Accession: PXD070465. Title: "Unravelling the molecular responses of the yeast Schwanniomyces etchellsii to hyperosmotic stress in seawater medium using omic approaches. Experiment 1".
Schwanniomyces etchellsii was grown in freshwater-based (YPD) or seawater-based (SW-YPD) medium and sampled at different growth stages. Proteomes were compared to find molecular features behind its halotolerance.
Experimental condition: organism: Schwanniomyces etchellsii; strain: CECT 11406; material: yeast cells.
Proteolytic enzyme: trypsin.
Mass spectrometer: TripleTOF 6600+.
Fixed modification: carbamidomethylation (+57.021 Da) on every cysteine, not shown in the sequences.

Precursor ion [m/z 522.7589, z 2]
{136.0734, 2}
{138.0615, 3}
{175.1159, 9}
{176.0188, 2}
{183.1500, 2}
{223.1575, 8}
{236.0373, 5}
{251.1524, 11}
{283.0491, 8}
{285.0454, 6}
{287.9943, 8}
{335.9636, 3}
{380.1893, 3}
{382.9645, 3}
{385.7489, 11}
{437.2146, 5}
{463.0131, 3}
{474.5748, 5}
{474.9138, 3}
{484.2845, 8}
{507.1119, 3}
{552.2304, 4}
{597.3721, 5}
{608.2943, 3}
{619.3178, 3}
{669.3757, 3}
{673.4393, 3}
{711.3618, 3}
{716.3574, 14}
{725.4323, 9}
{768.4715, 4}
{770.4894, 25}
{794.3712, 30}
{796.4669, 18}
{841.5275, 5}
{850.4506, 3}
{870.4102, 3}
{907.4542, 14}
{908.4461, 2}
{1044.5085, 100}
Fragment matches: 175.12 y1, 223.16 a2, 251.15 b2, 380.19 b3, 437.21 y3, 552.23 y4, 608.29 b5, 794.37 y6, 870.41 b7, 907.45 y7, 1044.51 prec
Putative IDs:
  HIELDFDR (0.98)
Modifications: none
Elemental formula: C46H69N13O15
Cleavages seen: 6 of 7
Probable second peptide in the scan: RVIDLQAPASIVKR, 3+, precursor 522.65. Ions: 484.28 b4, 597.37 b5, 673.44 y6, 725.43 b6, 770.49 y7, 796.47 b7, 841.53 y8